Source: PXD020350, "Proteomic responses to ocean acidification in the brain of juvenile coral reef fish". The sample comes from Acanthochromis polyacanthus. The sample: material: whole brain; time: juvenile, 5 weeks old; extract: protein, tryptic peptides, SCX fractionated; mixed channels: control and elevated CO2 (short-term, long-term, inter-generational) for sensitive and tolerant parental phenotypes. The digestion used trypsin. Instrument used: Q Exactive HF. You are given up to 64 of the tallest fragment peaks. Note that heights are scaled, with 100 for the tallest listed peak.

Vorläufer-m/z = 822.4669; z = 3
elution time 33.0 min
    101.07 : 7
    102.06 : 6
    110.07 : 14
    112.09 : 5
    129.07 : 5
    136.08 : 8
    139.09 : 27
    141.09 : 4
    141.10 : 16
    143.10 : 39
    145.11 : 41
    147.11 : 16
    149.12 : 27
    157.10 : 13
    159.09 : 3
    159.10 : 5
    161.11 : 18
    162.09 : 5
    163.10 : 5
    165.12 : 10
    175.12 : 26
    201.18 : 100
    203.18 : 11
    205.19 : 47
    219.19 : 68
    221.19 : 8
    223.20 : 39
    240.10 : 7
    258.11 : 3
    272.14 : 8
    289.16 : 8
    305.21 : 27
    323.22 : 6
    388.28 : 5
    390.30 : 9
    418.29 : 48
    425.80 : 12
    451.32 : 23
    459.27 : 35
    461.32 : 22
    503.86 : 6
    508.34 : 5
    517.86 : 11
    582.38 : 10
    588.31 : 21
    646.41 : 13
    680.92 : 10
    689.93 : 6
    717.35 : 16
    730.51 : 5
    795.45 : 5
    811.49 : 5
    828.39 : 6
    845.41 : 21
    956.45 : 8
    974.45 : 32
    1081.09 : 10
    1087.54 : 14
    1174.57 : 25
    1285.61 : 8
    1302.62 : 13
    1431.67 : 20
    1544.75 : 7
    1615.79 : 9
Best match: (+304.21)-LK(+304.21)AIEQSIEQEEGLNR
Estimated probability: 99%
Mods: an iTRAQ 8-plex tag on the N-terminus and an iTRAQ 8-plex tag on K2
Precursor error: +1.7 ppm
Intensity explained: 43%
Bond coverage: 14 of 15
Protein: Syntaxin-1B (A0A3Q1HTA1)
Position in protein: 95-110
Protein's organism: Acanthochromis polyacanthus
Order not fixed by the main ion series: G13-L14
Annotation:
mz,ion
101.07,imm Q
102.06,imm E
112.09,imm R-NH3
175.12,y(1)
272.14,y(2)-NH3
289.16,y(2)
305.21,tag ion
390.30,a(1)
418.29,b(1)
425.80,b(2)++
459.27,y(4)
461.32,b(3)++
517.86,b(4)++
582.38,b(5)++
588.31,y(5)
646.41,b(6)++
680.92,b(7)-H2O++
689.93,b(7)++
717.35,y(6)
828.39,y(7)-NH3
845.41,y(7)
956.45,y(8)-H2O
974.45,y(8)
1087.54,y(9)
1174.57,y(10)
1285.61,y(11)-NH3
1302.62,y(11)
1431.67,y(12)
1544.75,y(13)
1615.79,y(14)